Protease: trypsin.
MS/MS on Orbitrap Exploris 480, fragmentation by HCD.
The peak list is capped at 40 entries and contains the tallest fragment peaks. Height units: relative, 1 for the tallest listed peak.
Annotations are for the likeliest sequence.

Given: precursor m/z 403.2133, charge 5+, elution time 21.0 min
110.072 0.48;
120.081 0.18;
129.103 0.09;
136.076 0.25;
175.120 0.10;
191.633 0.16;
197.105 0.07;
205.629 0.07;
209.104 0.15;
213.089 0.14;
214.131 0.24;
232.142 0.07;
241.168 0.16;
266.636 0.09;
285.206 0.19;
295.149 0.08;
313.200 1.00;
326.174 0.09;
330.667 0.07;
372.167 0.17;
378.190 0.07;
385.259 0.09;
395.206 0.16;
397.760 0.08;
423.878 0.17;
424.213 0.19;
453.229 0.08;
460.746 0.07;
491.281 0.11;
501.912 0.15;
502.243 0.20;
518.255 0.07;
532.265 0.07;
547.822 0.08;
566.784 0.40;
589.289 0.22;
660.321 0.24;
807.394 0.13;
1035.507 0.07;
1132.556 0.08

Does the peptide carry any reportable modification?
Negative.

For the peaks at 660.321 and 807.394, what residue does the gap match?
A gap of 147.073 fits phenylalanine (F), residue mass 147.068.

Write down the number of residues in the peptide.
Its length is 18 residues.

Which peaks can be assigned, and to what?
175.12 y1, 232.14 y2, 395.21 y3, 532.27 y4, 266.64 y4^2, 589.29 y5, 295.15 y5^2, 660.32 y6, 330.67 y6^2, 807.39 y7, 460.75 y8^2, 1035.51 y9, 518.26 y9^2, 1132.56 y10, 566.78 y10^2, 378.19 y10^3, 423.88 y11^3, 501.91 y13^3, 214.13 b2, 313.20 b3, 205.63 b4^2, 197.11 b2-NH3, 285.21 a3, 209.10 int(AH), 213.09 int(PD), 326.17 int(PDL), 372.17 int(YAH), 110.07 Imm-H, 120.08 Imm-F, 136.08 Imm-Y, 424.21 y11^3 13C, 502.24 y13^3 13C

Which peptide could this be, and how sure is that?
  GRVPVYAHPDLFAGHYGR: 99%

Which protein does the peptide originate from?
Metallo-beta-lactamase super protein (DEACI_0683, A0A8S0WLJ8), residues 84 to 101.

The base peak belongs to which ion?
The signal at m/z 313.200 is annotated b3: the first 3 residues (GRV), charge 1+.

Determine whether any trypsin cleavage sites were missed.
1 altogether: after R2.